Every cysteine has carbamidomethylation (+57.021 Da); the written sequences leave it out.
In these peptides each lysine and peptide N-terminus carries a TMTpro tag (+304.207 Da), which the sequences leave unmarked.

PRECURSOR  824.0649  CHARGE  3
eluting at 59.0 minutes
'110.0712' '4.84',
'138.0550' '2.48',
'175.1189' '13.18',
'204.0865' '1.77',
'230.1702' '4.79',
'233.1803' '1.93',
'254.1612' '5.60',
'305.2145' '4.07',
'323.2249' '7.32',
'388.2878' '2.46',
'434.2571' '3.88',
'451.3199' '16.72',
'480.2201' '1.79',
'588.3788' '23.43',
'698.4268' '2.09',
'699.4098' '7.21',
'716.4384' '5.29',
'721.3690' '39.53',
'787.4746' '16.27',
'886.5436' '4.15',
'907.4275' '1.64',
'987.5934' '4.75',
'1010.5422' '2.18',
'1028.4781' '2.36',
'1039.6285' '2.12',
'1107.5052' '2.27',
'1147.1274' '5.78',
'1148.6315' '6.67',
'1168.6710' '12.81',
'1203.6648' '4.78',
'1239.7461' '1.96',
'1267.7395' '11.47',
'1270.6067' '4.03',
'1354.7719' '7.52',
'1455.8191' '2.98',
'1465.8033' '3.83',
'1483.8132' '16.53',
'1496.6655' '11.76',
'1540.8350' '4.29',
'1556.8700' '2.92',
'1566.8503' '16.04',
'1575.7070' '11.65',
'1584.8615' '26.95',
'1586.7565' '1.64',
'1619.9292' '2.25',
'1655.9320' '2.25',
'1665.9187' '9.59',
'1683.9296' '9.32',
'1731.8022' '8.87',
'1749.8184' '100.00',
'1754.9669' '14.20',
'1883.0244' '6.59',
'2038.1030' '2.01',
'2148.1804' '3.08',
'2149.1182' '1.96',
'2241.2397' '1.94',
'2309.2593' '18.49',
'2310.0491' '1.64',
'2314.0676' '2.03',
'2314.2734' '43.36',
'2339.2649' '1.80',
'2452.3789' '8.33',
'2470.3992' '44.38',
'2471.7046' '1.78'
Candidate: EATDPRPYEAENAIESW(+31.99)R (0.40)
Measured neutral mass: 2469.173 Da
Peaks accounted for:
'110.0712' '4.84' (?),
'138.0550' '2.48' (?),
'175.1189' '13.18' (y1+),
'204.0865' '1.77' (?),
'230.1702' '4.79' (?),
'233.1803' '1.93' (?),
'254.1612' '5.60' (?),
'305.2145' '4.07' (cleaved tag),
'323.2249' '7.32' (?),
'388.2878' '2.46' (?),
'434.2571' '3.88' (b1+),
'451.3199' '16.72' (?),
'480.2201' '1.79' (y3+),
'588.3788' '23.43' (?),
'698.4268' '2.09' (?),
'699.4098' '7.21' (?),
'716.4384' '5.29' (?),
'721.3690' '39.53' (b4+),
'787.4746' '16.27' (?),
'886.5436' '4.15' (?),
'907.4275' '1.64' (y7+),
'987.5934' '4.75' (?),
'1010.5422' '2.18' (?),
'1028.4781' '2.36' (?),
'1039.6285' '2.12' (?),
'1107.5052' '2.27' (y9+),
'1147.1274' '5.78' (?),
'1148.6315' '6.67' (?),
'1168.6710' '12.81' (?),
'1203.6648' '4.78' (?),
'1239.7461' '1.96' (?),
'1267.7395' '11.47' (?),
'1270.6067' '4.03' (?),
'1354.7719' '7.52' (?),
'1455.8191' '2.98' (?),
'1465.8033' '3.83' (?),
'1483.8132' '16.53' (?),
'1496.6655' '11.76' (y12+),
'1540.8350' '4.29' (?),
'1556.8700' '2.92' (?),
'1566.8503' '16.04' (?),
'1575.7070' '11.65' (?),
'1584.8615' '26.95' (?),
'1586.7565' '1.64' (?),
'1619.9292' '2.25' (?),
'1655.9320' '2.25' (?),
'1665.9187' '9.59' (?),
'1683.9296' '9.32' (?),
'1731.8022' '8.87' (b13-NH3+),
'1749.8184' '100.00' (y14+),
'1754.9669' '14.20' (?),
'1883.0244' '6.59' (?),
'2038.1030' '2.01' (?),
'2148.1804' '3.08' (?),
'2149.1182' '1.96' (?),
'2241.2397' '1.94' (?),
'2309.2593' '18.49' (?),
'2310.0491' '1.64' (?),
'2314.0676' '2.03' (?),
'2314.2734' '43.36' (?),
'2339.2649' '1.80' (?),
'2452.3789' '8.33' (?),
'2470.3992' '44.38' (?),
'2471.7046' '1.78' (?)

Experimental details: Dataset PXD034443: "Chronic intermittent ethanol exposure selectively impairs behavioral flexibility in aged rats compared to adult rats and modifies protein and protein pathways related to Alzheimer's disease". Taxon: Rattus norvegicus. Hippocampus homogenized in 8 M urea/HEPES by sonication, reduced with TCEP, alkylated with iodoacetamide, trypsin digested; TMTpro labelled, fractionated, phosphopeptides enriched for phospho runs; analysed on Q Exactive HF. Experimental condition: material: hippocampus; time: young adult (8 weeks old at start); tmt mix: ethanol gavage and water gavage rats; fraction: 4. Digestion of the proteins employed trypsin. Data were collected on Q Exactive HF.